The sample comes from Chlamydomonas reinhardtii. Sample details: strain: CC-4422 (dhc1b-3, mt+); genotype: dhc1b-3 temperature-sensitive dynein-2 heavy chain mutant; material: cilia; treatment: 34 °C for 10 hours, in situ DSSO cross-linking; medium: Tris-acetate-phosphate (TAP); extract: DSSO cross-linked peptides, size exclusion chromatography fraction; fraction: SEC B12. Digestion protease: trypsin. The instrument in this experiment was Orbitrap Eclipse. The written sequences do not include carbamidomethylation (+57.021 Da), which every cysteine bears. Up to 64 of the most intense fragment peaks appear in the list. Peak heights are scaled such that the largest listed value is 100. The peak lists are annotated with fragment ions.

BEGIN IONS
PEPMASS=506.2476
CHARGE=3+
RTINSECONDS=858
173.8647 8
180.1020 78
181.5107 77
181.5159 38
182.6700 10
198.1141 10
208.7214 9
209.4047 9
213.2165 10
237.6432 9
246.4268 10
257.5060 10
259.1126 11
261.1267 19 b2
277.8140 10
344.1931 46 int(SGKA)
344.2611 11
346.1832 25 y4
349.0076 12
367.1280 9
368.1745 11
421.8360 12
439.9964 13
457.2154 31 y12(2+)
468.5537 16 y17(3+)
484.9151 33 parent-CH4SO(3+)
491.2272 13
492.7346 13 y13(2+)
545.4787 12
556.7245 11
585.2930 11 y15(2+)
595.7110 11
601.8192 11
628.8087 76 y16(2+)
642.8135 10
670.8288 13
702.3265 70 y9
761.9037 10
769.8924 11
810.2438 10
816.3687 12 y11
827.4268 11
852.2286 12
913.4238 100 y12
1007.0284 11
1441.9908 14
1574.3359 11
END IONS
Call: IM[+15.9949]SGKAPGGGGGGQGGGR
Conf.: 90%
Alternatives: none found
Chemical formula: C59H101N23O22S | Error: -0.2 ppm | Share of listed intensity explained: 46% | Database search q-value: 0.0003 | From protein: Uncharacterized protein (CHLRE_03g156700v5, A0A2K3DW27) | Location: 1603-1620 | Species: Chlamydomonas reinhardtii | Order taken from the database: G4-K5, G10-Q14, G15-R18